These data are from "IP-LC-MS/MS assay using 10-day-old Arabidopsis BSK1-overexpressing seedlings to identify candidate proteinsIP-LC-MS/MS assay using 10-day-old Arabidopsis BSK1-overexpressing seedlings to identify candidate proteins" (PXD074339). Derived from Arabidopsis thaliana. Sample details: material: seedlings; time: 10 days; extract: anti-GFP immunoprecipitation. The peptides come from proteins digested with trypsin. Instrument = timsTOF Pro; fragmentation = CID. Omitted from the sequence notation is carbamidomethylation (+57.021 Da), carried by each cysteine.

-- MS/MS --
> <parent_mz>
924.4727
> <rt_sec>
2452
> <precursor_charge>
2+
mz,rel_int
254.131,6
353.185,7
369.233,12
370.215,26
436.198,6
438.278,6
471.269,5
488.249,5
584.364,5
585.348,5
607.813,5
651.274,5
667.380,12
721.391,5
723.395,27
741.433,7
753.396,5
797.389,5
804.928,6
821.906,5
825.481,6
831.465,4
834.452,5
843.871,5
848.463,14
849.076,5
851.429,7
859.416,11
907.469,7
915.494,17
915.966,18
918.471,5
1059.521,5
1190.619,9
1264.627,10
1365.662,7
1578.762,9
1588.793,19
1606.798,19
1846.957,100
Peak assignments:
1365.662: y11
1606.798: y13 +QL
370.215: b3 +IQQ
848.463: b7
1588.793: y13-H2O
859.416: y14-NH3²⁺
353.185: b3-NH3
667.380: b6-H2O
915.966: prec-NH3²⁺
Top hit: IQQLTTYNYGTNRLY
Estimated probability: 50%
Not ruled out: -